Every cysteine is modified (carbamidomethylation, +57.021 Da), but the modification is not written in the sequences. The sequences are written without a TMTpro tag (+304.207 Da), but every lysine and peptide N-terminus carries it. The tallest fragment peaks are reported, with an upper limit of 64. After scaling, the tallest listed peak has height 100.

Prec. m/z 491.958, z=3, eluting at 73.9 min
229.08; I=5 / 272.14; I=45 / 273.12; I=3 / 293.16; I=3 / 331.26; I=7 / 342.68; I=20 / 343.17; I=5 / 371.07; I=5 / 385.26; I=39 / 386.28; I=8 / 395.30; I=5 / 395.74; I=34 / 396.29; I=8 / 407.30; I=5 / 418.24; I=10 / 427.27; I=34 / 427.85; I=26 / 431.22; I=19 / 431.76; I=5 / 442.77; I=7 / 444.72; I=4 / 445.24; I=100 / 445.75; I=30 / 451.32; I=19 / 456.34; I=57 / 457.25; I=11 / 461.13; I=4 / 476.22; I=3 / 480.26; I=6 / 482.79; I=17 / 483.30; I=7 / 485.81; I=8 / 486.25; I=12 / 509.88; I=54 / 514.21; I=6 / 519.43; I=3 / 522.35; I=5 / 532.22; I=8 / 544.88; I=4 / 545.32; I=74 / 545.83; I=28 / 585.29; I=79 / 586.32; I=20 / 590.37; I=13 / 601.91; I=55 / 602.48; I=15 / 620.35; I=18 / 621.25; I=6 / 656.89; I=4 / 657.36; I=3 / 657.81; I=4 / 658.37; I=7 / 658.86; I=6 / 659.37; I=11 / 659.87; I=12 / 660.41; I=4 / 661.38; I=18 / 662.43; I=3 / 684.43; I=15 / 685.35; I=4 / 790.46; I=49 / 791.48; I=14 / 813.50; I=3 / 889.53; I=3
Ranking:
1) TLAAEVEAIPR: confident
PTMs: only the fixed ones | Molecular formula: C59[13C]7H113N15[15N]2O20 | Matched intensity: 67% | Order taken from the database: T1-L2, P10-R11
Peak assignments:
229.08; I=5 "none" / 272.14; I=45 "y2+" / 273.12; I=3 "none" / 293.16; I=3 "y5++" / 331.26; I=7 "none" / 342.68; I=20 "y6++" / 343.17; I=5 "none" / 371.07; I=5 "none" / 385.26; I=39 "y3+" / 386.28; I=8 "y3+ M+1" / 395.30; I=5 "none" / 395.74; I=34 "b5++" / 396.29; I=8 "none" / 407.30; I=5 "y7++" / 418.24; I=10 "none" / 427.27; I=34 "none" / 427.85; I=26 "none" / 431.22; I=19 "none" / 431.76; I=5 "none" / 442.77; I=7 "y8++" / 444.72; I=4 "none" / 445.24; I=100 "b6++" / 445.75; I=30 "none" / 451.32; I=19 "none" / 456.34; I=57 "y4+" / 457.25; I=11 "y4+ M+1" / 461.13; I=4 "none" / 476.22; I=3 "none" / 480.26; I=6 "none" / 482.79; I=17 "none" / 483.30; I=7 "none" / 485.81; I=8 "none" / 486.25; I=12 "parent-H2O+++" / 509.88; I=54 "b7++" / 514.21; I=6 "none" / 519.43; I=3 "b2+" / 522.35; I=5 "none" / 532.22; I=8 "none" / 544.88; I=4 "none" / 545.32; I=74 "b8++" / 545.83; I=28 "none" / 585.29; I=79 "y5+" / 586.32; I=20 "y5+ M+1" / 590.37; I=13 "b3+" / 601.91; I=55 "b9++" / 602.48; I=15 "none" / 620.35; I=18 "none" / 621.25; I=6 "none" / 656.89; I=4 "none" / 657.36; I=3 "none" / 657.81; I=4 "none" / 658.37; I=7 "none" / 658.86; I=6 "none" / 659.37; I=11 "none" / 659.87; I=12 "none" / 660.41; I=4 "none" / 661.38; I=18 "b4+" / 662.43; I=3 "b4+ M+1" / 684.43; I=15 "y6+" / 685.35; I=4 "y6+ M+1" / 790.46; I=49 "b5+" / 791.48; I=14 "b5+ M+1" / 813.50; I=3 "y7+" / 889.53; I=3 "b6+"

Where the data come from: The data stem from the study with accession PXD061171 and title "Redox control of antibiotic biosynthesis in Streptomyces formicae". The sample analysed here came from Streptomyces formicae. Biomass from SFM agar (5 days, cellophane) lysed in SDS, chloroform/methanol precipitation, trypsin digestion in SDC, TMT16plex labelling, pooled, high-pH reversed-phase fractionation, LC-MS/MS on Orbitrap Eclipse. Conditions of this sample: material: whole-cell biomass; medium: SFM agar; time: 5 days growth. Protein digestion was performed with trypsin. Instrument: Orbitrap Eclipse, CID. The fragment scans are low resolution (about ±0.5 m/z).